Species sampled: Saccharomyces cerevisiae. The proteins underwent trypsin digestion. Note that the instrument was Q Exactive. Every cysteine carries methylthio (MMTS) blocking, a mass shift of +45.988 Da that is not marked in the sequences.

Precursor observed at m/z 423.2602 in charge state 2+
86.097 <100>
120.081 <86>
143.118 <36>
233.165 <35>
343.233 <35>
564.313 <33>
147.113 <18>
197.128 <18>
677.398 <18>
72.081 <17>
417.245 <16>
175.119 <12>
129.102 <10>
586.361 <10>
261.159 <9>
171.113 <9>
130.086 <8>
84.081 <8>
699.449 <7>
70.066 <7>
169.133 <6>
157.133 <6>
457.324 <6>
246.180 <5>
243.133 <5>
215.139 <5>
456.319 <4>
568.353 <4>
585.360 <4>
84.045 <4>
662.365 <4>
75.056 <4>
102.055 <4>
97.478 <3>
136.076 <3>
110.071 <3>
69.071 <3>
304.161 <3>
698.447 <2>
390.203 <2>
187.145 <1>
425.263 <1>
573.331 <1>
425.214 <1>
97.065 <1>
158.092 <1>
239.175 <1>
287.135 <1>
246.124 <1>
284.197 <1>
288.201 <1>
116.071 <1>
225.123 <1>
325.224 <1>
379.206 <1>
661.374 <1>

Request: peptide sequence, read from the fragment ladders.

For the precursor at m/z 423.2602 in charge state 2+, the neutral mass is 844.506 Da.

From the C-terminus, the y series, with water plus one proton (19.018) as its origin:
y1 147.113: +128.095 = K
y2 246.180: +99.067 = V
y3 343.233: +97.053 = P
y4 456.319: +113.086 = L/I
y5 585.360: +129.041 = E
y6 698.447: +113.087 = L/I
Delta (MH+ - last y): 147.07 = F

b ladder, read from the N-terminal end, beginning with a proton (1.007):
b2 261.159: +260.152 = a gap that fits F + L/I (order open)
b3 390.203: +129.044 = E

FLEIPVK is the matched peptide, and its calculated mass is 844.506 Da. Caveat: nothing in these steps tells L from I.

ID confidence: 0.99
Fragment matches: y1 at 147.113, y2 at 246.180, y3 at 343.233, y4 at 456.319, y5 at 585.360, y6 at 698.447, b2 at 261.159, b3 at 390.203, y1-H2O at 129.102, y1-NH3 at 130.086, y3-H2O at 325.224, a2 at 233.165, int. PV-CO at 169.133, int. PV at 197.128, int. LE-CO at 215.139, int. LE-H2O at 225.123, int. LE at 243.133, Imm-P at 70.066, Imm-V at 72.081, Imm-E-H2O at 84.045, Imm-K-NH3 at 84.081, Imm-L/I at 86.097, Imm-E at 102.055, Imm-F at 120.081